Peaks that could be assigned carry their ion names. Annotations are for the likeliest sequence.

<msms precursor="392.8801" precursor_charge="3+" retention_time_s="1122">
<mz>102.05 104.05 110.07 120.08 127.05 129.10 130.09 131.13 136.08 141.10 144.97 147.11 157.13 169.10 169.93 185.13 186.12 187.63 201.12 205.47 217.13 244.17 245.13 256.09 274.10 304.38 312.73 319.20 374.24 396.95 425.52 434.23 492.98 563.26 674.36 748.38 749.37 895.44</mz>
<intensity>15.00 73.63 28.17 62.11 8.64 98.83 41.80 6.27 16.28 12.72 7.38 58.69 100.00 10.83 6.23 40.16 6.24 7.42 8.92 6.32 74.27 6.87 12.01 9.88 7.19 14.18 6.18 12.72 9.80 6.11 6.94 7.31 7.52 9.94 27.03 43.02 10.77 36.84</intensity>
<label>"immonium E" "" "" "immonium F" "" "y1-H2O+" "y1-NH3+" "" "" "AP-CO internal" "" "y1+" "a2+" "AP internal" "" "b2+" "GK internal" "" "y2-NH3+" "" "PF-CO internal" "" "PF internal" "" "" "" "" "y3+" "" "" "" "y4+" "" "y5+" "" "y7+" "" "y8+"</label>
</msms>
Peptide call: IAPFGKEDTAK
Confidence in the match: 0.99
Other contenders: none
Modified residues: none | Mass error: -0.1 ppm | Share of listed intensity explained: 70% | Backbone bonds with an ion: 7 of 10 | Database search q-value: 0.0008 | Precursor neutral mass: 1175.618 Da

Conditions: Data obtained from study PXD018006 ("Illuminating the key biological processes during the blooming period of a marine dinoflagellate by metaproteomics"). Material from Prorocentrum donghaiense was analysed. Experimental condition: material: cells (field phytoplankton); setting: coastal sea, dinoflagellate bloom area; extract: tryptic peptides, high-pH reversed-phase fraction. Enzymatic digestion was performed using trypsin. Instrument used: Q Exactive HF. Fragmentation used: HCD.